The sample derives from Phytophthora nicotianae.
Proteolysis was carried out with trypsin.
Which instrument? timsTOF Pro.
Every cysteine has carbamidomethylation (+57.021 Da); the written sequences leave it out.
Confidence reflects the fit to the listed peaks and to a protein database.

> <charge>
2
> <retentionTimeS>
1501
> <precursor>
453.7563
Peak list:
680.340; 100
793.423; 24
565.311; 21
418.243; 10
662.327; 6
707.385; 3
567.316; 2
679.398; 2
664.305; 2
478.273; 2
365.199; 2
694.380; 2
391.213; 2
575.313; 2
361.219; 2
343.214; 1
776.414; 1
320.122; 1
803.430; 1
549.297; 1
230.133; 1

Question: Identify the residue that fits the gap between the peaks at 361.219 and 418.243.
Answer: Peak-to-peak difference 57.024; matches glycine (G), residue mass 57.021.

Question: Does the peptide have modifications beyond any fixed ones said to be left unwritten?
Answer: No, none to report.

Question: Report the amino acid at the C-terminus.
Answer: R, arginine.

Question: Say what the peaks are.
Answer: 361.22: y3 +VSR | 418.24: y4 +G | 565.31: y5 +F | 680.34: y6 +D | 793.42: y7 +I | 343.21: y3-18 | 662.33: y6-18

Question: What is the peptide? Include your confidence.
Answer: LIDFGVSR (good); else IIDFGVSR (speculative)

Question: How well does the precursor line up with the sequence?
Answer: Theoretical m/z 453.7558; mass error +1.1 ppm.

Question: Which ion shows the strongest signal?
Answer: The peak at m/z 680.340 comes from y6, that is, the last 6 residues (DFGVSR), charge 1+.

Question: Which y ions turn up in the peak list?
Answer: y3, y4, y5, y6 and y7.